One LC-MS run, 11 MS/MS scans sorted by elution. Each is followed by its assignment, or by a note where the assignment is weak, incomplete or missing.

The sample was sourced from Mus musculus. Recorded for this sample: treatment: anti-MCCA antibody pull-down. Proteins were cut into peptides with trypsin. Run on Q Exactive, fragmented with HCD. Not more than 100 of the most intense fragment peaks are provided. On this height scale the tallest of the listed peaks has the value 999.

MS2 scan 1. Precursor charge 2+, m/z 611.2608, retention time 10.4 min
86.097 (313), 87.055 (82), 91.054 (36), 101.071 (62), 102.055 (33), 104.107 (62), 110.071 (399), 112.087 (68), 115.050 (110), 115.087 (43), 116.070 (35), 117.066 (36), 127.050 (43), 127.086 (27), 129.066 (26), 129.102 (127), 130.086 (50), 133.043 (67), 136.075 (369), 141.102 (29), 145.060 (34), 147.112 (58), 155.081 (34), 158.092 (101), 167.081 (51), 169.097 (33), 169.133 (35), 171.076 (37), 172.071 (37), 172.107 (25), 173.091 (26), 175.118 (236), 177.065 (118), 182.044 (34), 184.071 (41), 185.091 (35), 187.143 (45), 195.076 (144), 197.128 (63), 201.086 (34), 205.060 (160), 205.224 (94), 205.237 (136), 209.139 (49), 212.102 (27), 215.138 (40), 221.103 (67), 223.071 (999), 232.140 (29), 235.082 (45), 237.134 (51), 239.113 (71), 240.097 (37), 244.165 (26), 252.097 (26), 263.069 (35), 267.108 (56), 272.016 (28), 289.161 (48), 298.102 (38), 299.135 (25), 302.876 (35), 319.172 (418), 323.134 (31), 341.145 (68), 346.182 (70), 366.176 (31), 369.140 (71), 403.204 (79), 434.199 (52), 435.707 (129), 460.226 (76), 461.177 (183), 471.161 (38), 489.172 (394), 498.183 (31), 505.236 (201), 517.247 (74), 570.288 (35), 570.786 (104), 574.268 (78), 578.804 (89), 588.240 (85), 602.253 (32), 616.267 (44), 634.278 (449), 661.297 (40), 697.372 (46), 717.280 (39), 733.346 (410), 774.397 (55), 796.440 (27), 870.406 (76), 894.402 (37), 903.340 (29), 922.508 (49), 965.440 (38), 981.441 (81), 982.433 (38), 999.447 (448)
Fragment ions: 223.071: b2, 634.278: y6, 999.447: y9, 319.172: y3, 733.346: y7, 110.071: immonium H, 489.172: b4, 175.118: y1, 505.236: y5, 461.177: a4, 205.060: b2-H2O, 195.076: a2, 435.707: y8^2, 158.092: y1-NH3, 588.240: b5, 981.441: y9-H2O, 870.406: y8, 239.113: internal EH-CO, 112.087: immonium R-NH3, 267.108: internal EH, 434.199: y4, 237.134: internal HV, 209.139: internal HV-CO, 616.267: y6-H2O, 127.050: internal SG-H2O, 717.280: b6, 471.161: b4-H2O, 117.066: internal SG-CO, 201.086: internal AE, 145.060: internal SG, 102.055: immonium E, 602.253: precursor-H2O^2, 366.176: internal EHV, 903.340: b8, 232.140: y2, 173.091: internal AE-CO
Candidate: EAEHVEADSGR + a sodium ion in place of a proton (+21.982 Da) (site open) (90%)
Neutral mass: 1220.507 Da

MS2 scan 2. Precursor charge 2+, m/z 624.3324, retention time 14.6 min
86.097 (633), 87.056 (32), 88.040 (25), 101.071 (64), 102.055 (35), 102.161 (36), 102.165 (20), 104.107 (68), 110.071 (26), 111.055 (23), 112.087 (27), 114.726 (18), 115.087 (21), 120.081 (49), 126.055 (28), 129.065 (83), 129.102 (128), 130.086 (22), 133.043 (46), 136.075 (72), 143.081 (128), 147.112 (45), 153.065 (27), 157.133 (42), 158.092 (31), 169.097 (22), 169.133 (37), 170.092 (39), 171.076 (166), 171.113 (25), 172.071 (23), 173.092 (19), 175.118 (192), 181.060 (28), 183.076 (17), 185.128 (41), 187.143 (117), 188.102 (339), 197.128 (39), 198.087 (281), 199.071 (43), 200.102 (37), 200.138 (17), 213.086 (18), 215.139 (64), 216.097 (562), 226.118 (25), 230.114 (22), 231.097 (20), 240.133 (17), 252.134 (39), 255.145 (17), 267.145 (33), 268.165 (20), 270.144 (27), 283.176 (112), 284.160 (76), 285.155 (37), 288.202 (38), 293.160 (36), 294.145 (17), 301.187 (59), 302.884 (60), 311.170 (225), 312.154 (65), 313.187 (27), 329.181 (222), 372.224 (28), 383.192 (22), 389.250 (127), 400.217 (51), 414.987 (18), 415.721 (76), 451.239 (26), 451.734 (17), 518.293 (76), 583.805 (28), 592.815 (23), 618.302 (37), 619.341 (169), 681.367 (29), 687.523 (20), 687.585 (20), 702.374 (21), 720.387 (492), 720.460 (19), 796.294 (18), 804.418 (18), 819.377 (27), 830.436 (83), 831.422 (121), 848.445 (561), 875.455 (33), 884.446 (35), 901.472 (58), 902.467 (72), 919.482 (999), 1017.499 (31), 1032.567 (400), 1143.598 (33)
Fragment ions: 919.482: y8, 86.097: immonium L/I, 216.097: b2, 848.445: y7, 720.387: y6, 1032.567: y9, 188.102: a2, 198.087: b2-H2O, 311.170: b3-H2O, 329.181: b3, 175.118: y1, 619.341: y5, 389.250: y3, 831.422: y7-NH3, 187.143: internal TL-CO, 830.436: y7-H2O, 518.293: y4, 415.721: y7-H2O^2, 312.154: b3-NH3, 101.071: immonium Q, 215.139: internal TL, 301.187: a3, 901.472: y8-H2O, 400.217: b4, 199.071: b2-NH3, 157.133: internal LA-CO, 185.128: internal LA, 197.128: internal TL-H2O, 288.202: y2, 200.102: internal AQ, 102.055: immonium E, 87.056: a1, 158.092: y1-NH3, 372.224: y3-NH3, 112.087: immonium R-NH3, 313.187: internal LAQ, 451.239: y8-H2O^2, 230.114: internal QT, 383.192: b4-NH3, 702.374: y6-H2O, 231.097: internal TE, 213.086: internal TE-H2O, 451.734: y8-NH3^2
Candidate: NTLAQTTETLR (75%); another sequence or form (25%)
Neutral mass: 1246.650 Da

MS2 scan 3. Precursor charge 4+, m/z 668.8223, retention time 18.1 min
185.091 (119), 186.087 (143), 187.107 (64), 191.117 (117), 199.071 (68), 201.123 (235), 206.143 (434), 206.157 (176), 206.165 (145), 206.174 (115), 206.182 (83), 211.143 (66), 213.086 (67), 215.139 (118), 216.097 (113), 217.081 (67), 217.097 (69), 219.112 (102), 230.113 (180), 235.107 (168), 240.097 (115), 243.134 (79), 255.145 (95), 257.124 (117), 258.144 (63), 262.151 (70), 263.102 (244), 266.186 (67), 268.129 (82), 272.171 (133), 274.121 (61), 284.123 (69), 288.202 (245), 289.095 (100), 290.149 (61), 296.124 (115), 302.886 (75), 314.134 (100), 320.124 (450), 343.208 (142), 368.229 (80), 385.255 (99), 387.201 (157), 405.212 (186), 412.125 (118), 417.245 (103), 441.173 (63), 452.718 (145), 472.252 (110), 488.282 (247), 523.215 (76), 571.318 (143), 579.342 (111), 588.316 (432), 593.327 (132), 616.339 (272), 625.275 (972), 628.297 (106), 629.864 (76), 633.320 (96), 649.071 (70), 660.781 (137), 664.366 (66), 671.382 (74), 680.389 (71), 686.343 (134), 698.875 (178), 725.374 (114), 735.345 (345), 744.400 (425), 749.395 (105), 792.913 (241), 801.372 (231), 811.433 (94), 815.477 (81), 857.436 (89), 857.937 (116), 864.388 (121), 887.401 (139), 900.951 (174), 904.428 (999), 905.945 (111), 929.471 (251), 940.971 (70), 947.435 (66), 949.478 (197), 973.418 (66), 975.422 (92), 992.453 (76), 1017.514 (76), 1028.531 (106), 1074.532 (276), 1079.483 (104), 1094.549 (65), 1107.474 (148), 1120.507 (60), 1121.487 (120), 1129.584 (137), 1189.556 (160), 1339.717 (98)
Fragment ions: 929.471: y8, 792.913: y15^2, 801.372: y7, 949.478: y18^2, 698.875: y13^2, 900.951: y17^2, 186.087: b2, 571.318: y5, 343.208: y3, 1129.584: y10, 686.343: y6, 272.171: y2, 257.124: b3, 857.937: y16^2+i, 240.097: b3-NH3, 296.124: internal SEP-H2O, 472.252: y4, 1028.531: y9, 749.395: y14^2, 314.134: internal SEP, 1339.717: y12, 633.320: y18^3, 255.145: y2-NH3, 857.436: y16^2, 940.971: y18-NH3^2, 441.173: b5-H2O
Candidate: NAADSVSEPSESTGPITVKDDVEAPR isolated at M+1 (99%)
Neutral mass: 2671.260 Da (M+1 peak)

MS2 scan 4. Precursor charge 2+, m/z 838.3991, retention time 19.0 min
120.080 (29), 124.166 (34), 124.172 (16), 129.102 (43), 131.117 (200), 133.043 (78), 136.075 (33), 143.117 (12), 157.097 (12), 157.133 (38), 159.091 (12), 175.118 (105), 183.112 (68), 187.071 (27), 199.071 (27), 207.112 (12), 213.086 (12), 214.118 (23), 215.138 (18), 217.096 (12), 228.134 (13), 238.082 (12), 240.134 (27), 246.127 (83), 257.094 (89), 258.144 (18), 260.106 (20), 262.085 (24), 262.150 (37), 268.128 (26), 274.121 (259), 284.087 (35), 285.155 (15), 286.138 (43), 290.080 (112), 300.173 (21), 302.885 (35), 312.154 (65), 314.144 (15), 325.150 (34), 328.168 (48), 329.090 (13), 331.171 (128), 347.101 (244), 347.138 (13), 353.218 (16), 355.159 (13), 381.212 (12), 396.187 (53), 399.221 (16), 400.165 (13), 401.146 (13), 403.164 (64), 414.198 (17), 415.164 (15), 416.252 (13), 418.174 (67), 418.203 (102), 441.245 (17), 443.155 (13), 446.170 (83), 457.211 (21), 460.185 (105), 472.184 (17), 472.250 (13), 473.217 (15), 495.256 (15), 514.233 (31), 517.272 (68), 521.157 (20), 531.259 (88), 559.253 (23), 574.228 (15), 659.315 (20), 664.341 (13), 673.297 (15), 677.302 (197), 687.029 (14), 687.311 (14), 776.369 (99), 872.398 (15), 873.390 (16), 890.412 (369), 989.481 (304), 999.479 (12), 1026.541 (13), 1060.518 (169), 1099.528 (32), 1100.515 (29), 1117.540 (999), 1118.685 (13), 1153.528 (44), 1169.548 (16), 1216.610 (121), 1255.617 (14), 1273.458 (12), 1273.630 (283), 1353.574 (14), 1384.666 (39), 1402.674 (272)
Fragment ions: 1117.540: y11, 890.412: y8, 989.481: y9, 1273.630: y13, 1402.674: y14, 274.121: b2, 347.101: internal C[+57.0215]EG, 677.302: y6, 1060.518: y10, 331.171: y3, 1216.610: y12, 290.080: internal C[+57.0215]E, 175.118: y1, 460.185: b4, 418.203: y4, 776.369: y7, 531.259: a5, 246.127: a2, 446.170: internal C[+57.0215]EGV, 133.043: immonium C(cam), 517.272: y5, 403.164: b3, 286.138: internal EGV, 129.102: internal GV-CO, 1384.666: y14-H2O, 262.150: y2, 1099.528: y11-H2O, 1100.515: y11-NH3, 187.071: internal EG, 268.128: internal EGV-H2O, 262.085: internal C[+57.0215]E-CO, 559.253: b5, 214.118: internal VN, 260.106: internal VC[+57.0215], 659.315: a7, 873.390: y8-NH3, 872.398: y8-H2O, 285.155: internal AVN, 314.144: y3-NH3, 473.217: internal VNVC[+57.0215], 687.311: b7, 1255.617: y13-H2O, 228.134: internal VGA, 329.090: internal C[+57.0215]EG-H2O, 347.138: internal C[+57.0215]VS, 157.097: internal GV
Candidate: LC[+57.0215]EGVGAVNVC[+57.0215]VSS[-18.0106]SR (80%); LC[+57.0215]EGVGAVNVC[+57.0215]VSSS[-18.0106]R (5%); another sequence or form (15%)
The fragments leave the site open.
Neutral mass: 1674.784 Da

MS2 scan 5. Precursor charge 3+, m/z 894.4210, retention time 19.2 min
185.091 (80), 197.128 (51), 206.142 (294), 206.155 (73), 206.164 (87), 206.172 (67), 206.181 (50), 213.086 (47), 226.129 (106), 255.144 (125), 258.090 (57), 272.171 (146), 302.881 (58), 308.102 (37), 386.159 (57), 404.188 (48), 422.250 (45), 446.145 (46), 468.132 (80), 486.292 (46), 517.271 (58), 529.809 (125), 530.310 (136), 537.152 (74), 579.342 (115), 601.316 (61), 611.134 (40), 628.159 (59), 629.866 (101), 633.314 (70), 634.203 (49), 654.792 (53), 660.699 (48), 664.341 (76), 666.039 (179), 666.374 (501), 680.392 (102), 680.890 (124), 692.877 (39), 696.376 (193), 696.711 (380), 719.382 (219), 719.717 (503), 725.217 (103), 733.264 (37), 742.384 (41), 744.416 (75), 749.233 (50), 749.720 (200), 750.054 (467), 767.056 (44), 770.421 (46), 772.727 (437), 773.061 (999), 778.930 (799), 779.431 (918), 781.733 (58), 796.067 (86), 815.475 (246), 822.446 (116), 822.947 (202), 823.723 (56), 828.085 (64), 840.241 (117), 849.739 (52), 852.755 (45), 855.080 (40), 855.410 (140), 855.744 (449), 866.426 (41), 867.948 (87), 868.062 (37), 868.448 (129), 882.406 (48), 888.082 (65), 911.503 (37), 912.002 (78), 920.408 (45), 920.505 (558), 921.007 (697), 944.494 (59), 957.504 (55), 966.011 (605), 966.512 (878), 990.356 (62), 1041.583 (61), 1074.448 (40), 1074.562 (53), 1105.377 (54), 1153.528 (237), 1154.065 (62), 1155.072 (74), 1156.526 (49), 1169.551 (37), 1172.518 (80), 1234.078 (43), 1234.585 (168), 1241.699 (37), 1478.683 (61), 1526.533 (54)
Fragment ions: 855.744: y21^3+2i, 815.475: y7, 272.171: y2, 855.410: y21^3+i, 530.310: y9^2+i, 255.144: y2-NH3, 529.809: y9^2, 579.342: y10^2, 629.866: y11^2, 185.091: a2, 1041.583: y9-NH3, 213.086: b2, 486.292: y8^2, 855.080: y21^3, 1241.699: y11-NH3
Candidate: DPC[+57.0215]C[+57.0215]C[+57.0215]RPVSC[+57.0215]QTVSRPVTFVPR isolated at M+3 (80%); DPC[+57.0215]C[+57.0215]C[+57.0215]RPVSC[+57.0215]Q[+0.9840]TVSRPVTFVPR isolated at M+2 (10%)
Either deamidation, or the instrument picked a heavier isotope.
Neutral mass: 2680.241 Da (M+3 peak)

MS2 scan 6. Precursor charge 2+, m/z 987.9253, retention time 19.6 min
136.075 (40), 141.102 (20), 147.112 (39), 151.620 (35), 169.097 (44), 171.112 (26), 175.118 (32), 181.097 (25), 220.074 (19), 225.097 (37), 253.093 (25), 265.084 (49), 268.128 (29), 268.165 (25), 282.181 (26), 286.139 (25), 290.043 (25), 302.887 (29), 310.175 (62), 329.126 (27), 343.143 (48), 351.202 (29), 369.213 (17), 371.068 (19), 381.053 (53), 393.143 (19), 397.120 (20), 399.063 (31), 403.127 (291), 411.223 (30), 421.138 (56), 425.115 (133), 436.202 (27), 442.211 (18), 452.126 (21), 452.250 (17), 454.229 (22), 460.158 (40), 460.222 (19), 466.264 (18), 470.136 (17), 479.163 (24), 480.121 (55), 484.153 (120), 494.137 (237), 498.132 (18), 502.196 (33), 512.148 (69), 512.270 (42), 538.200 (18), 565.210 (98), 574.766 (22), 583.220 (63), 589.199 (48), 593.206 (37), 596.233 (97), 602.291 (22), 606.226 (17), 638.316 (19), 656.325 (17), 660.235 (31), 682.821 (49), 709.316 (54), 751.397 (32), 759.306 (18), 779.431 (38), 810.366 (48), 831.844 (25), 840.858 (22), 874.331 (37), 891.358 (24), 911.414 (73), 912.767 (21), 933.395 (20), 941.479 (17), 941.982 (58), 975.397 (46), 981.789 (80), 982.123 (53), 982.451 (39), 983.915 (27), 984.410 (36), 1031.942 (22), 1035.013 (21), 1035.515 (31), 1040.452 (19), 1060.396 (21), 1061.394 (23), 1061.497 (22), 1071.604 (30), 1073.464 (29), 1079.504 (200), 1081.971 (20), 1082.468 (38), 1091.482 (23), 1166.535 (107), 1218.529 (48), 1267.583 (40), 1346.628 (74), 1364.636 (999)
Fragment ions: 1364.636: y13, 494.137: b4-H2O, 1079.504: y10, 425.115: b3, 484.153: a4, 1166.535: y11, 596.233: y5, 1346.628: y13-H2O, 911.414: y8, 512.148: b4, 709.316: y6, 381.053: internal C[+47.9847]C[+57.0215]S-H2O, 682.821: y13^2, 265.084: b2, 810.366: y7, 975.397: b9-H2O, 169.097: internal PA, 1267.583: y12, 147.112: y1, 982.451: y9, 593.206: b5-H2O, 399.063: internal C[+47.9847]C[+57.0215]S, 268.128: internal PTS-H2O, 436.202: y4, 286.139: internal PTS, 1061.497: y10-H2O, 574.766: y11-H2O^2, 454.229: internal PTSPA, 141.102: internal PA-CO, 397.120: a3, 498.132: internal C[+47.9847]C[+57.0215]SV
Candidate: LC[+47.9847]C[+57.0215]SVPTSPATTIC[+57.0215]SSDK (90%)
Neutral mass: 1973.836 Da

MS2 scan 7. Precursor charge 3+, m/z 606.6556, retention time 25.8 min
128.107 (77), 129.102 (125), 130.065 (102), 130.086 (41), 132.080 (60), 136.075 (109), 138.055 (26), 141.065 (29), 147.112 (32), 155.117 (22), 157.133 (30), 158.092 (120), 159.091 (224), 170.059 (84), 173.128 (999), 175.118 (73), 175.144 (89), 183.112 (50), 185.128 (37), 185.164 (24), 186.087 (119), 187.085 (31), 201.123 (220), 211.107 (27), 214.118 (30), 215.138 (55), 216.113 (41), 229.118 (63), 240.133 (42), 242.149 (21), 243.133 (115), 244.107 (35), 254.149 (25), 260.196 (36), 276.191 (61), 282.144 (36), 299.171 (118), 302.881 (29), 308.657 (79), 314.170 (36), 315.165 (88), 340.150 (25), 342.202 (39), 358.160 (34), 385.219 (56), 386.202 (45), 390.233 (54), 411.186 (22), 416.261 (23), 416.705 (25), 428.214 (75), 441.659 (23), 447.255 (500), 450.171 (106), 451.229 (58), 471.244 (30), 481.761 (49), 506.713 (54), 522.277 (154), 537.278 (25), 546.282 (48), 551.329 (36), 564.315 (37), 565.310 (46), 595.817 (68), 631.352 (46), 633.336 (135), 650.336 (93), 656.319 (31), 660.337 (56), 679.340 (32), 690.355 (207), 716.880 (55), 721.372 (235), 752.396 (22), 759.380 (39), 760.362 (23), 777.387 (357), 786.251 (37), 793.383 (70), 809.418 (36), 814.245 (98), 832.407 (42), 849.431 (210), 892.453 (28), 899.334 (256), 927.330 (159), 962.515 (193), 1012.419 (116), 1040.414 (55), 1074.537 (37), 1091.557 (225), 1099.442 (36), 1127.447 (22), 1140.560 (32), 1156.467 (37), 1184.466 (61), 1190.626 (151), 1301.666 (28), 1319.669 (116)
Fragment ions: 173.128: a2, 721.372: y6, 1091.557: y9, 201.123: b2, 849.431: y7, 962.515: y8, 522.277: y4, 1190.626: y10, 158.092: y1-NH3, 186.087: internal NA, 299.171: internal NAL, 1319.669: y11, 243.133: internal LE, 650.336: y5, 315.165: b3, 428.214: internal NALE, 175.118: y1, 595.817: y10^2, 229.118: internal EV, 385.219: y3, 660.337: y11^2, 215.138: internal LE-CO, 716.880: y12^2, 183.112: b2-H2O, 481.761: y8^2, 546.282: y9^2, 386.202: b4, 832.407: y7-NH3, 342.202: internal LEV, 185.128: internal AL, 1074.537: y9-NH3, 809.418: y14^2, 314.170: internal ALE, 358.160: internal EVE, 157.133: internal AL-CO, 471.244: internal LEVE, 214.118: internal VN, 1301.666: y11-H2O, 211.107: internal N[-17.0265]L, 340.150: internal EVE-H2O, 416.705: y7-NH3^2, 537.278: y9-H2O^2, 752.396: y13^2, 242.149: internal LQ
Candidate: TVNALEVELQAQHN[-17.0265]LR (60%); another sequence or form (40%)
Neutral mass: 1816.945 Da

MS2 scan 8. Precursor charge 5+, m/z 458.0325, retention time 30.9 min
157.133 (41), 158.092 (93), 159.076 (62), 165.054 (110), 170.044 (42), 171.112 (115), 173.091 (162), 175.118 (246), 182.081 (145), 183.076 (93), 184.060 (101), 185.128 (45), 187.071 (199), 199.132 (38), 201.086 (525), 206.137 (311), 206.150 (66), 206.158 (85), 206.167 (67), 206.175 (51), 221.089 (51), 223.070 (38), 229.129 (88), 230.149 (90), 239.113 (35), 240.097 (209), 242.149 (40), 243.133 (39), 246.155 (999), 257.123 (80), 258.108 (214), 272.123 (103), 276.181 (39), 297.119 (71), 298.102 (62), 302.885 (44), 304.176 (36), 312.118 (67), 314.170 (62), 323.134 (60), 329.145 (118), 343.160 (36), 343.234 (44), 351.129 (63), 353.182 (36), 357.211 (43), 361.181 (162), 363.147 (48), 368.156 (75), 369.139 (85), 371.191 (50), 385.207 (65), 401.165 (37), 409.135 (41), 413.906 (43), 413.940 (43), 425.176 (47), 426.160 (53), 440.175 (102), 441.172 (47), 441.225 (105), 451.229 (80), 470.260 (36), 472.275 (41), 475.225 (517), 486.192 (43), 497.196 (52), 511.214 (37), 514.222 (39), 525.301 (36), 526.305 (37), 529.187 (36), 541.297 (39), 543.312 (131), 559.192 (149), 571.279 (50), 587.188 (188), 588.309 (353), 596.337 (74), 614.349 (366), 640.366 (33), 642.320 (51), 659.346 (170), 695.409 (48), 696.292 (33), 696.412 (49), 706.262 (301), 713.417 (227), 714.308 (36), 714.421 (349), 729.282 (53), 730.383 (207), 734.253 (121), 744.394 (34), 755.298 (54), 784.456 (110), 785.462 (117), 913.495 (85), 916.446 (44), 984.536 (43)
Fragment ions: 246.155: y2, 475.225: y4, 614.349: b6, 588.309: y5, 714.421: b7+i, 175.118: y1, 713.417: b7, 258.108: internal GEA, 240.097: internal GEA-H2O, 730.383: y7, 659.346: y6, 361.181: y3, 543.312: b5, 329.145: internal AEQ, 785.462: b8+i, 784.456: b8, 272.123: internal EAA, 158.092: y1-NH3, 230.149: b2, 229.129: y2-NH3, 913.495: b9, 596.337: b6-H2O, 385.207: internal LEAA, 314.170: internal LEA, 642.320: y6-NH3, 371.191: internal EAAV, 571.279: y5-NH3, 696.412: b7-H2O+i, 695.409: b7-H2O, 343.234: b3, 916.446: y9, 984.536: b10, 357.211: b7^2, 472.275: b4, 242.149: internal AAV, 401.165: internal AEAE, 526.305: b5-H2O+i, 525.301: b5-H2O, 343.160: internal LND
Candidate: TKLEAAVAEAEQQGEAALNDAR isolated at M+1 (95%)
Neutral mass: 2285.126 Da (M+1 peak)

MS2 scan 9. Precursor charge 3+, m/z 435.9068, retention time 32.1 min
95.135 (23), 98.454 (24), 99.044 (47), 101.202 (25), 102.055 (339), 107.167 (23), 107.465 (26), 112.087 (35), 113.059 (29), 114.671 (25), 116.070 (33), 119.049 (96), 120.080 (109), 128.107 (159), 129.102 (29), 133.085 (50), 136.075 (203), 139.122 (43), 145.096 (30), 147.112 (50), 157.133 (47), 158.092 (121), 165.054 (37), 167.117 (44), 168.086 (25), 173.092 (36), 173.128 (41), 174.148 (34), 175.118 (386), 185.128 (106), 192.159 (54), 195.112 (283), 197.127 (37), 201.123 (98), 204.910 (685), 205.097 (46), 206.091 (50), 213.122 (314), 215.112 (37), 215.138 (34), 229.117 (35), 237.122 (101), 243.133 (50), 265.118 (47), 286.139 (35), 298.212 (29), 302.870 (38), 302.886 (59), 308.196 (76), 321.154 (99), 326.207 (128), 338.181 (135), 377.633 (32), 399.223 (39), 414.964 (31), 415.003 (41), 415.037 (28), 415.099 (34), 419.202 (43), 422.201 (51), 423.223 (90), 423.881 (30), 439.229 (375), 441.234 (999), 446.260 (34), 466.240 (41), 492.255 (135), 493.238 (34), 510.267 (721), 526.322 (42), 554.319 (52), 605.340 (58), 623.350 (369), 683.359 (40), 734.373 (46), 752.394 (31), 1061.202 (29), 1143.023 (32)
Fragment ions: 441.234: b4, 510.267: y4, 175.118: y1, 439.229: y3, 623.350: y5, 102.055: immonium E, 213.122: b2, 195.112: b2-H2O, 136.075: immonium Y, 338.181: y2, 492.255: y4-H2O, 326.207: b3, 158.092: y1-NH3, 185.128: a2, 237.122: internal TY-CO, 321.154: y2-NH3, 201.123: internal LD-CO, 423.223: b4-H2O, 308.196: b3-H2O, 605.340: y5-H2O, 554.319: b5, 422.201: y3-NH3, 243.133: internal IE, 265.118: internal TY, 526.322: a5, 683.359: b6, 173.092: internal AT, 229.117: internal LD, 112.087: immonium R-NH3, 493.238: y4-NH3, 215.138: internal IE-CO, 752.394: y6, 145.096: internal AT-CO, 298.212: a3
Candidate: [+27.9949]-LALDIEIATYR (45%); [+27.9949]-LALDLEIATYR (45%)
The sequence fits with Ile and with Leu.
Neutral mass: 1304.699 Da

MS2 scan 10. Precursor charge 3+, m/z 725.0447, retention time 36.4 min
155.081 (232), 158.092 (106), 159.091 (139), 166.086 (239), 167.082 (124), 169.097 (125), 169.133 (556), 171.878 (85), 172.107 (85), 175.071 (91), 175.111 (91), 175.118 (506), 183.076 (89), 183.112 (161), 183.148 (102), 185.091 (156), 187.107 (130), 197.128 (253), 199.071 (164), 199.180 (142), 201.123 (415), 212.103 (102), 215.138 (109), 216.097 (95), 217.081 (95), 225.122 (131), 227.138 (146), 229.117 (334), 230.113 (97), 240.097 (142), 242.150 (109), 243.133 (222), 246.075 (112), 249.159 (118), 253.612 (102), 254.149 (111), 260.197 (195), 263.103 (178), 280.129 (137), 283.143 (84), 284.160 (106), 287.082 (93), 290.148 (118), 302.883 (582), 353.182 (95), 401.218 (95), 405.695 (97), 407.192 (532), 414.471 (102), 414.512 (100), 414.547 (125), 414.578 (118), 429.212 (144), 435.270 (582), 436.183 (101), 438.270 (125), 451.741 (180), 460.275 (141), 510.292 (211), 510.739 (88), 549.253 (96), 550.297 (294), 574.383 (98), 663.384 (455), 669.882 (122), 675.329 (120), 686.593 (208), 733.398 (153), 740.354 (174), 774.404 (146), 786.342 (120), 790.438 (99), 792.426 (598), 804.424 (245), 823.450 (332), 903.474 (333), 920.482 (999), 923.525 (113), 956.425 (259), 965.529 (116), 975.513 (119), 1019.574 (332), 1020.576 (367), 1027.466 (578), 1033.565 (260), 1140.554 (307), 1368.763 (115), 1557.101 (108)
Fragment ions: 920.482: y7, 792.426: y6, 435.270: y3, 1027.466: b10, 175.118: y1, 663.384: y5, 1140.554: b11, 550.297: y4, 1033.565: y8, 956.425: b9, 451.741: y7-H2O^2, 740.354: b7, 774.404: y13^2, 158.092: y1-NH3
Candidate: KS[-18.0106]DLEANSEALIQEIDFLR (30%); KSDLE[-18.0106]ANSEALIQEIDFLR (25%); KSD[-18.0106]LEANSEALIQEIDFLR (25%); another sequence or form (20%)
The fragments leave the site open.
Neutral mass: 2172.112 Da

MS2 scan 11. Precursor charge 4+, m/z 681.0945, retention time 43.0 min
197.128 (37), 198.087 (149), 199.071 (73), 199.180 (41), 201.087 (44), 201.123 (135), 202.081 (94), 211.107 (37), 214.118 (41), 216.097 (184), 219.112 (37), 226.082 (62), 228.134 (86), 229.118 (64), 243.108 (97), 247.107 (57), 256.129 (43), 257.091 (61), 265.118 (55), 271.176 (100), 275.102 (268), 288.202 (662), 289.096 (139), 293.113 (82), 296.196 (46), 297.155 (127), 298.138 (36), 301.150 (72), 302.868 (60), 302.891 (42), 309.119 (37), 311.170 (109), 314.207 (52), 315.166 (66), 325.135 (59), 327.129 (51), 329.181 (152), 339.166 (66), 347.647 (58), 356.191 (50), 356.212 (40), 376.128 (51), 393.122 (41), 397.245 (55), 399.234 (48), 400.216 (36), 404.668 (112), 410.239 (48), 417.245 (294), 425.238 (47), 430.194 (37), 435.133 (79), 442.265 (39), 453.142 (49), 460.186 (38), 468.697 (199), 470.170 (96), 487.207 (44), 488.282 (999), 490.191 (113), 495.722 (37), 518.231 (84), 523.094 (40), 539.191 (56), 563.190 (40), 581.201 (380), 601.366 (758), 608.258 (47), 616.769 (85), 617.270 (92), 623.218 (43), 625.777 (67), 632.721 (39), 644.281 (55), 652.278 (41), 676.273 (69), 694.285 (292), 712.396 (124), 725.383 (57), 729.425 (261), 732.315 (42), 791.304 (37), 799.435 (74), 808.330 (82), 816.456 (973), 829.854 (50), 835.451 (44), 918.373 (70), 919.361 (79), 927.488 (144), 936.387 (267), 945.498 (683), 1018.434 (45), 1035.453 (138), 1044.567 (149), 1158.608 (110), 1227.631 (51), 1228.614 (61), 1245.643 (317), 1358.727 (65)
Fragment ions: 488.282: y4, 816.456: y7, 601.366: y5, 945.498: y8, 288.202: y2, 581.201: b4, 1245.643: y11, 417.245: y3, 694.285: b5, 275.102: b2-H2O, 936.387: b7, 729.425: y6, 216.097: internal QS, 329.181: internal QSL, 198.087: internal QS-H2O, 1044.567: y9, 927.488: y8-H2O, 289.096: internal C[+57.0215]Q, 1035.453: b8, 201.123: internal SL, 297.155: internal VQS-H2O, 712.396: y6-NH3, 1158.608: y10, 311.170: internal QSL-H2O, 271.176: y2-NH3, 243.108: internal NQ, 202.081: internal SN, 228.134: internal LN, 808.330: b6, 293.113: b2, 919.361: b7-NH3, 435.133: b3-H2O, 799.435: y7-NH3, 301.150: internal SNV, 918.373: b7-H2O, 676.273: b5-H2O, 315.166: internal VQS, 1358.727: y12, 229.118: internal VE, 1228.614: y11-NH3, 265.118: a2, 314.207: internal SLI, 1227.631: y11-H2O, 376.128: internal SC[+57.0215]Q, 356.191: internal QLN, 453.142: b3, 399.234: y3-H2O, 296.196: internal SLI-H2O, 1018.434: b8-NH3, 201.087: internal AE, 214.118: internal NV, 563.190: b4-H2O, 356.212: y6-H2O^2, 442.265: internal QSLI, 430.194: internal SNVE, 791.304: b6-NH3, 211.107: internal VE-H2O, 400.216: y3-NH3
Candidate: [+42.0106]-YSC[+57.0215]QLNQVQSLISNVESQLAEIR (80%); another sequence or form (20%)
Neutral mass: 2720.349 Da